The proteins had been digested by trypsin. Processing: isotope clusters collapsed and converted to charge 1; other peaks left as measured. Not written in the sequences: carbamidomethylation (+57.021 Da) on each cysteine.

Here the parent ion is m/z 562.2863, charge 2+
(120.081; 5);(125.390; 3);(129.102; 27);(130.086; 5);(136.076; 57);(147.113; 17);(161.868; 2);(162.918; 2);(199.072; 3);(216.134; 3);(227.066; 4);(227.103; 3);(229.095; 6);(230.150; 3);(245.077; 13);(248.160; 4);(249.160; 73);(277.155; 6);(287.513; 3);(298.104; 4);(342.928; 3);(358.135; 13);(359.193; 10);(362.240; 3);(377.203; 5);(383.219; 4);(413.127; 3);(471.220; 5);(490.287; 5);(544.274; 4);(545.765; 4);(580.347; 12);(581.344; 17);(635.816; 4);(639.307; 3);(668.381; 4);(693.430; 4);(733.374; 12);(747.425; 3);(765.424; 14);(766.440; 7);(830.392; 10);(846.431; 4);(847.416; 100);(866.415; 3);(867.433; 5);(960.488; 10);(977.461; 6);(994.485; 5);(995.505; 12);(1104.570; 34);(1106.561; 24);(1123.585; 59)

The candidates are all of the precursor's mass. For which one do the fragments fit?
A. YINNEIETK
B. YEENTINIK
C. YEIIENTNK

A: YINNEIETK.

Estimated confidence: 99%
Annotated peaks:
147.113,y1
248.160,y2
377.203,y3
490.287,y4
733.374,y6
847.416,y7
277.155,b2
977.461,b8
129.102,y1-H2O
130.086,y1-NH3
230.150,y2-H2O
359.193,y3-H2O
830.392,y7-NH3
249.160,a2
229.095,int(NN)
358.135,int(NNE)
471.220,int(INNE)
136.076,immonium Y